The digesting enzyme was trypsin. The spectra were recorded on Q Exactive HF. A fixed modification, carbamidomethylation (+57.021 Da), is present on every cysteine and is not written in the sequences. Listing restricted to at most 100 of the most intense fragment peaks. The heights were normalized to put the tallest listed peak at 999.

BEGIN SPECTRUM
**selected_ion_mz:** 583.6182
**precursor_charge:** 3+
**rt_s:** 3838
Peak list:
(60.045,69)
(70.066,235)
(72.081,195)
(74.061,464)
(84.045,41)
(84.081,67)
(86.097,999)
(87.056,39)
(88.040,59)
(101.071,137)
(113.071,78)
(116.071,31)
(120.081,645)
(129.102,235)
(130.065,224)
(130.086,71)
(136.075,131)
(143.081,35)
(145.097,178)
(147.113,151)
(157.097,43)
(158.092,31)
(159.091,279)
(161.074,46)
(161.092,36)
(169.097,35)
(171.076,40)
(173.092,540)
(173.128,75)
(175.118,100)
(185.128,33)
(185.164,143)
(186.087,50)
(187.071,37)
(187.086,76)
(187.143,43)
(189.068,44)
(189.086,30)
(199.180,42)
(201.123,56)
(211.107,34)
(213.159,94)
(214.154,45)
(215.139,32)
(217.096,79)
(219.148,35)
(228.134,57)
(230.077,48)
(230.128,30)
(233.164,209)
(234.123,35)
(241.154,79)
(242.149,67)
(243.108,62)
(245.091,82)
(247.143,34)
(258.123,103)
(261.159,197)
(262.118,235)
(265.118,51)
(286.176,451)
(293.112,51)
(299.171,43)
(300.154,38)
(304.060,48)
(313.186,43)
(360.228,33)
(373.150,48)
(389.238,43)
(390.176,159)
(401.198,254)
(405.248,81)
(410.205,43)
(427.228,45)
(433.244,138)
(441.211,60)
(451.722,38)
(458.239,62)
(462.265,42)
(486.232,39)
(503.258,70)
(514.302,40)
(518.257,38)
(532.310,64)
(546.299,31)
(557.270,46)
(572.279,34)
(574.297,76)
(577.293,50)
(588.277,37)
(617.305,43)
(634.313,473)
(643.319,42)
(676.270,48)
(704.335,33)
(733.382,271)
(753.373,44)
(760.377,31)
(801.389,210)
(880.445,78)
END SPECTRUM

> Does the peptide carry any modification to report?
No modification to report.

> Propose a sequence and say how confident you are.
FNQLAWSTPSTTHMK, probability 99%

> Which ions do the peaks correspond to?
147.113: y(1)
74.061: y(1)++
617.305: y(5)
704.335: y(6)
801.389: y(7)
401.198: y(7)++
451.722: y(8)++
588.277: y(10)++
262.118: b(2)
390.176: b(3)
503.258: b(4)
574.297: b(5)
760.377: b(6)
129.102: y(1)-H2O
130.086: y(1)-NH3
300.154: y(5)-H2O++
245.091: b(2)-NH3
373.150: b(3)-NH3
486.232: b(4)-NH3
557.270: b(5)-NH3
234.123: a(2)
546.299: a(5)
313.186: internal QLA
427.228: internal NQLA
458.239: internal LAWS
60.045: immonium S
70.066: immonium P
84.045: immonium Q-NH3
84.081: immonium K-NH3
86.097: immonium L/I
87.056: immonium N
101.071: immonium Q
120.081: immonium F
159.091: immonium W